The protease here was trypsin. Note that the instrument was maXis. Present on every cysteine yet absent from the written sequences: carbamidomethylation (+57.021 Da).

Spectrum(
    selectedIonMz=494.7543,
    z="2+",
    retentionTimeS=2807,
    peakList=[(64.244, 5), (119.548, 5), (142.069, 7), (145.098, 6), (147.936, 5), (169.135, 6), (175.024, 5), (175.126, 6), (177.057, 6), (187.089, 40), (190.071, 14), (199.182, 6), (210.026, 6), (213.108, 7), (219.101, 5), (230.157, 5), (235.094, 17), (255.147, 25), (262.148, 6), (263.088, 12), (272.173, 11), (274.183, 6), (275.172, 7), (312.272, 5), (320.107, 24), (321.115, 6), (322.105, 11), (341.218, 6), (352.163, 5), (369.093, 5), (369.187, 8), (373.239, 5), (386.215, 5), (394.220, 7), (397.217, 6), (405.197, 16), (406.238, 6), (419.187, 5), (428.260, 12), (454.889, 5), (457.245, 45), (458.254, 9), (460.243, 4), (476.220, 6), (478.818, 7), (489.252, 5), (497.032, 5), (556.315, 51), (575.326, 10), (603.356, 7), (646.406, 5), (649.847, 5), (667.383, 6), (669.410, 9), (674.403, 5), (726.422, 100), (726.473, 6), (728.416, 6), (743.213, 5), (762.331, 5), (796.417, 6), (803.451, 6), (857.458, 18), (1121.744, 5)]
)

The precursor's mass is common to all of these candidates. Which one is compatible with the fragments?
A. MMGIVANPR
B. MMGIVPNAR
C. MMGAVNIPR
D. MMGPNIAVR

A fits best. b and y ions matched in the spectrum: 9 for A, 7 for B, 6 for C and 6 for D.

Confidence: firm
Assignments: y7 726.422, y5 556.315, y4 457.245, y2-NH3 255.147, b3 320.107, y8 857.458, a2 235.094, b2 263.088, y2 272.173, y6 669.410, y3-NH3 369.187, int. GIVA 341.218, y3 386.215